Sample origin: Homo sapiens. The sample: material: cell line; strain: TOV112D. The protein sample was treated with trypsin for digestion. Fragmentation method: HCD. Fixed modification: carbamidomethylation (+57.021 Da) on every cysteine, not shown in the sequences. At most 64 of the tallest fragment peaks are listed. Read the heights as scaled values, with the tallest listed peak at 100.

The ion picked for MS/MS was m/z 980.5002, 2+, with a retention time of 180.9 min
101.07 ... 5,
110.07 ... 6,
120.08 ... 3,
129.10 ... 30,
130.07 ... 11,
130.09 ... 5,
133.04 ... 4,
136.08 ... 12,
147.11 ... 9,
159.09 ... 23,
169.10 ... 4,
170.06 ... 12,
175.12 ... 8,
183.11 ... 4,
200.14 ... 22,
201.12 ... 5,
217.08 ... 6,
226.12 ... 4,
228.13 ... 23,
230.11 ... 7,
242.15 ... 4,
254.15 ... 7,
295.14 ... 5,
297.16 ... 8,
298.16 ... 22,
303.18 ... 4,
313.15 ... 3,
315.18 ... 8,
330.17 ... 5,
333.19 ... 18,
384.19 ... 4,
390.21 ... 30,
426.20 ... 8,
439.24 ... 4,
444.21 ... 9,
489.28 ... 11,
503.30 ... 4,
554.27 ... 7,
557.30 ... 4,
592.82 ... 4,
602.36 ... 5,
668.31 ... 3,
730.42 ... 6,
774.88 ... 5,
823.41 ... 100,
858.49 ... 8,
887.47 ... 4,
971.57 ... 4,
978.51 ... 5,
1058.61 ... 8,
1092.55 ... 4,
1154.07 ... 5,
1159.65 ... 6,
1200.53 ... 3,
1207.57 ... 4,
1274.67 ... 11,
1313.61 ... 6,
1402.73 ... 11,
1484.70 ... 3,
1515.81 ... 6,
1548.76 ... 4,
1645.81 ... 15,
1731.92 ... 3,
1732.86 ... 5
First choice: NLSELQDTSLQQLVSQR isolated at M+1
Confidence: probable, 90%
Modifications: none | Chemical formula: C81H139N25O31 | From protein: Deoxynucleotidyltransferase terminal-interacting protein 2 (DNTTIP2, Q5QJE6) | Neutral mass: 1958.986 Da (M+1 peak) | Order taken from the database: N1-L2, S3-E4
Ions assigned:
101.07 ... 5 "imm. Q",
110.07 ... 6 "n/a",
120.08 ... 3 "n/a",
129.10 ... 30 "n/a",
130.07 ... 11 "n/a",
130.09 ... 5 "n/a",
133.04 ... 4 "n/a",
136.08 ... 12 "n/a",
147.11 ... 9 "n/a",
159.09 ... 23 "n/a",
169.10 ... 4 "n/a",
170.06 ... 12 "n/a",
175.12 ... 8 "y1",
183.11 ... 4 "n/a",
200.14 ... 22 "a2",
201.12 ... 5 "n/a",
217.08 ... 6 "n/a",
226.12 ... 4 "n/a",
228.13 ... 23 "b2",
230.11 ... 7 "n/a",
242.15 ... 4 "n/a",
254.15 ... 7 "n/a",
295.14 ... 5 "n/a",
297.16 ... 8 "b3-H2O",
298.16 ... 22 "n/a",
303.18 ... 4 "y2",
313.15 ... 3 "n/a",
315.18 ... 8 "n/a",
330.17 ... 5 "int. LSE",
333.19 ... 18 "n/a",
384.19 ... 4 "n/a",
390.21 ... 30 "y3",
426.20 ... 8 "b4-H2O",
439.24 ... 4 "n/a",
444.21 ... 9 "b4",
489.28 ... 11 "y4",
503.30 ... 4 "n/a",
554.27 ... 7 "n/a",
557.30 ... 4 "b5",
592.82 ... 4 "n/a",
602.36 ... 5 "y5",
668.31 ... 3 "n/a",
730.42 ... 6 "y6",
774.88 ... 5 "n/a",
823.41 ... 100 "n/a",
858.49 ... 8 "y7",
887.47 ... 4 "n/a",
971.57 ... 4 "y8",
978.51 ... 5 "n/a",
1058.61 ... 8 "y9",
1092.55 ... 4 "n/a",
1154.07 ... 5 "n/a",
1159.65 ... 6 "y10",
1200.53 ... 3 "n/a",
1207.57 ... 4 "n/a",
1274.67 ... 11 "y11",
1313.61 ... 6 "n/a",
1402.73 ... 11 "y12",
1484.70 ... 3 "n/a",
1515.81 ... 6 "y13",
1548.76 ... 4 "n/a",
1645.81 ... 15 "n/a",
1731.92 ... 3 "y15",
1732.86 ... 5 "n/a"